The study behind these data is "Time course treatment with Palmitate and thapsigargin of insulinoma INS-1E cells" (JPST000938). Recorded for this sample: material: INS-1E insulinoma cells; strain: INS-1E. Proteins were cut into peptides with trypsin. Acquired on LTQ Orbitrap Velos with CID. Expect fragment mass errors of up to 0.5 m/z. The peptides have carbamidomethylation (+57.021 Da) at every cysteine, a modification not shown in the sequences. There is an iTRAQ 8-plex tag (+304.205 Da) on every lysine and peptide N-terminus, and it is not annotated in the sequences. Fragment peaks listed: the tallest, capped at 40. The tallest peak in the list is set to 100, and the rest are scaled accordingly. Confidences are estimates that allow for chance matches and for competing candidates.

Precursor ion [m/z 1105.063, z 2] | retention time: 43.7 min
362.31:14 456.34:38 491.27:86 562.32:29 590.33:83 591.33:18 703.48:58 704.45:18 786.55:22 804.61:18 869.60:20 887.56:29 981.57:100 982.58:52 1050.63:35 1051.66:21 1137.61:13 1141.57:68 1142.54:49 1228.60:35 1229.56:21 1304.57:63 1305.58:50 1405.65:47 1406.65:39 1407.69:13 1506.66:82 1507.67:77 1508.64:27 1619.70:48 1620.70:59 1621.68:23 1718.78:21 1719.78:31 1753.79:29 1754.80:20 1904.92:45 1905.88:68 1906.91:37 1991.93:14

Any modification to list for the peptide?
Modifications to report: none.

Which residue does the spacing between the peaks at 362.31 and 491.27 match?
Observed difference: 128.96. Matching residue: glutamate (E). Residue mass: 129.04.

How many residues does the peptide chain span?
17 residues.

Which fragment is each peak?
456.34 -> y4, 981.57 -> y9, 1141.57 -> y10 +C, 1304.57 -> y11 +Y, 1405.65 -> y12 +T, 1506.66 -> y13 +T, 1619.70 -> y14 +I, 1718.78 -> y15 +V, 362.31 -> b1 +G, 491.27 -> b2 +E, 590.33 -> b3 +V, 804.61 -> b5 +IT, 1228.60 -> b8 +TYC, 1753.79 -> b13, 786.55 -> b5-H2O, 887.56 -> b6-H2O, 1050.63 -> b7-H2O, 562.32 -> a3, 703.48 -> b4 or y12++, 591.33 -> b3 13C, 982.58 -> y9 13C, 1051.66 -> b7-H2O 13C, 1142.54 -> y10 13C, 1229.56 -> b8 13C, 1305.58 -> y11 13C, 1406.65 -> y12 13C, 1507.67 -> y13 13C, 1620.70 -> y14 13C, 1754.80 -> b13 13C

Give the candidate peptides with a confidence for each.
GEVITTYCPANNEPIAR 0.99